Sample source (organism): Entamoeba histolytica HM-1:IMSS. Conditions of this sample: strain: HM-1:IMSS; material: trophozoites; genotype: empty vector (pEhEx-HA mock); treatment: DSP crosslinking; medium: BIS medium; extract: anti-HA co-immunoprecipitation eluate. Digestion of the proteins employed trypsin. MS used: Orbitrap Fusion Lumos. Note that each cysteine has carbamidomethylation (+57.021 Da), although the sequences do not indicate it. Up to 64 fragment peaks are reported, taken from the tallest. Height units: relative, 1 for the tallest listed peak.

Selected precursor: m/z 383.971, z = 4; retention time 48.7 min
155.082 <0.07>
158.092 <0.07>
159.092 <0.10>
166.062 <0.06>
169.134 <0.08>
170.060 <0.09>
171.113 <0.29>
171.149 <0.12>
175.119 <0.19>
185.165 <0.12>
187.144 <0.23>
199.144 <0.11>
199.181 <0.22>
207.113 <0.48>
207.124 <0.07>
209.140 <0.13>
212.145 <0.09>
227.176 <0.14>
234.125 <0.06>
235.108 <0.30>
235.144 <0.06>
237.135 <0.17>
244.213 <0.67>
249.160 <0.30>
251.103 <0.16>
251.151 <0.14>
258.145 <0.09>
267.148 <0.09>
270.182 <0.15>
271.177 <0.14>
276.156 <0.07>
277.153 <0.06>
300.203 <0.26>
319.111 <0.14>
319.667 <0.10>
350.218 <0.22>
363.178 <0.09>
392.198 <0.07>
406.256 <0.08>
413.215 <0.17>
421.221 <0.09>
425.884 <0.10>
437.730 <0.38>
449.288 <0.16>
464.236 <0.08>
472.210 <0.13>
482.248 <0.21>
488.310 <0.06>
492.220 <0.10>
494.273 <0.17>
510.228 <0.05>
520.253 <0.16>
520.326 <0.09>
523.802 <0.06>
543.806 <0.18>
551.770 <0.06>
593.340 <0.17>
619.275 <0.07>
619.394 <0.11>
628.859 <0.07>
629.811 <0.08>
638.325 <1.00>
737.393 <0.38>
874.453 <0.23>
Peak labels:
y5 638.325
y3 2+ 207.113
y6 737.393
y7 2+ 437.730
a2 249.160
y7 874.453
int. VIH 350.218
y9 2+ 543.806
y8 2+ 494.273
y10 2+ 593.340
y3 413.215
int. VVIH 449.288
int. AVV 270.182
int. PQHE 492.220
y5 2+ 319.667
int. PQH 363.178
y2-H2O 258.145
y2 276.156
y11 2+ 628.859
b2 277.153
Best hit: IYAVVIHVPQHEK
Reliability: very high, 99%
Alternative assignments: -
Molecular formula: C72H113N19O18 | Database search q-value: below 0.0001 | Measured neutral mass: 1531.855 Da